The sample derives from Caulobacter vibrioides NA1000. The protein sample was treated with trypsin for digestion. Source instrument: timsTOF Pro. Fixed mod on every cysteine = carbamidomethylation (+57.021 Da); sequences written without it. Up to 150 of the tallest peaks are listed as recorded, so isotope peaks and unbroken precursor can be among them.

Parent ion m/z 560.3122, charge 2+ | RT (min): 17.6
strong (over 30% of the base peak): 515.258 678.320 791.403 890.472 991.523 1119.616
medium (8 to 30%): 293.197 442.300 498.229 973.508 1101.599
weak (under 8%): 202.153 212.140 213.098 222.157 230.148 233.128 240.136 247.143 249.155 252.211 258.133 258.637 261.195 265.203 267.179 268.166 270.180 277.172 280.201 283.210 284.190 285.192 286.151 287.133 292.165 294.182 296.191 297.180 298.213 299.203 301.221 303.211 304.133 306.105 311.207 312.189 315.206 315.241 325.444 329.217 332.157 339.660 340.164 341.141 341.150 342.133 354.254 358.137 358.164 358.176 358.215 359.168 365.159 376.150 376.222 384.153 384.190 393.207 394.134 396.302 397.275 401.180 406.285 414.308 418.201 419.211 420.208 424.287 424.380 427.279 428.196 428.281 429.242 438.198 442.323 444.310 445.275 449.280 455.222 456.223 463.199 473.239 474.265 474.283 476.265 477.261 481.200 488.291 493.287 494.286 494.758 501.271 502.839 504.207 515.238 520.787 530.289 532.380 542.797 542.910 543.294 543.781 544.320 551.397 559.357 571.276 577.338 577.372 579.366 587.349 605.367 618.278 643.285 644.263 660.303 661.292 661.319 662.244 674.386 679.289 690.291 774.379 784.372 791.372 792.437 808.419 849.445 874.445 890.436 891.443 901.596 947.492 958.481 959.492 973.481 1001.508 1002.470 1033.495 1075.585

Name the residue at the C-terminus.
Residue: arginine (R).

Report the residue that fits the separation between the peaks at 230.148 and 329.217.
For a gap of 99.069, the match is valine (V), with residue mass 99.068.

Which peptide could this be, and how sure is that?
KTVIYPNER [secure]

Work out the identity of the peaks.
mz,ion
678.320,y5
1119.616,p
791.403,y6
890.472,y7
515.258,y4
991.523,y8
498.229,y4-17
442.300,b4
973.508,y8-18
577.372,a5
605.367,b5
414.308,a4
661.292,y5-17
401.180,y3-17
329.217,b3
311.207,b3-18
301.221,a3
312.189,b3-17
230.148,b2
587.349,b5-18
294.182,b5-18(2+)
424.287,b4-18
418.201,y3
339.660,y5(2+)
774.379,y6-17
212.140,b2-18
376.222,internal VIY
286.151,y2-18
660.303,y5-18
202.153,a2
258.133,y4(2+)
504.207,internal YPNE
287.133,y2-17

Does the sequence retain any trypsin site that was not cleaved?
1 missed, following K1.

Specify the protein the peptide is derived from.
NADH-quinone oxidoreductase subunit I (nuoI, Q9A6Y4), residues 33 to 41.

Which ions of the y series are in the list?
y3, y4, y5, y6, y7 and y8.